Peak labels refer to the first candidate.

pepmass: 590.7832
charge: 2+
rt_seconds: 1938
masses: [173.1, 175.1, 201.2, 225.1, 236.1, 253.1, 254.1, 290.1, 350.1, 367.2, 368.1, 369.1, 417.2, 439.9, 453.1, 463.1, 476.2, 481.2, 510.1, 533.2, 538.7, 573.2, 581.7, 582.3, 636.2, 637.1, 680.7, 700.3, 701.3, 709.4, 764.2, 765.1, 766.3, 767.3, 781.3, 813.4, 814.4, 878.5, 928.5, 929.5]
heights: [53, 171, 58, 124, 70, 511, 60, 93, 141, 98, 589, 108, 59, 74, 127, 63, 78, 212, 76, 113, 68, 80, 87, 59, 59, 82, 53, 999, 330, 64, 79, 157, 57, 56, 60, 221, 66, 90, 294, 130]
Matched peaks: y1 at 175.1; a2 at 225.1; b2-NH3 at 236.1; b2 at 253.1; b3-H2O at 350.1; b3 at 368.1; b3 13C at 369.1; y3 at 417.2; a4 at 453.1; b4-H2O at 463.1; b4 at 481.2; y9^2 at 533.2; p-H2O^2 at 581.7; y6 at 700.3; y6 13C at 701.3; b7 at 764.2; y7 at 813.4; y7 13C at 814.4; y8 at 928.5; y8 13C at 929.5
First choice: DHN[Deamidated]IPGELER
Probability: 99%
Other candidates: nothing close
Modified residues: deamidation on N3 | Calculated mass: 1179.5520 Da | Precursor mass error: -0.1 ppm | Explained intensity: 75% | Bond coverage: 6 of 9 | Protein's organism: Homo sapiens | Neutral mass: 1179.552 Da | Stretches of unproven order: P5-E7, L8-E9

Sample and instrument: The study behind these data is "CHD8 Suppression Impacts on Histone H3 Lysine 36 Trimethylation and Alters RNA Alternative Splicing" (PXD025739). Sample species: Homo sapiens. Sample details: strain: iPSC-derived neural progenitor line GM8330-8; material: nuclear fraction; treatment: CHD8 immunoprecipitation (antibody NB100-60417, N-terminal); extract: co-immunoprecipitate, in-gel trypsin digest. Proteolysis: trypsin. Mass spectrometer: Orbitrap Fusion. Fragmentation method: HCD. Fragment tolerance: 0.5 m/z.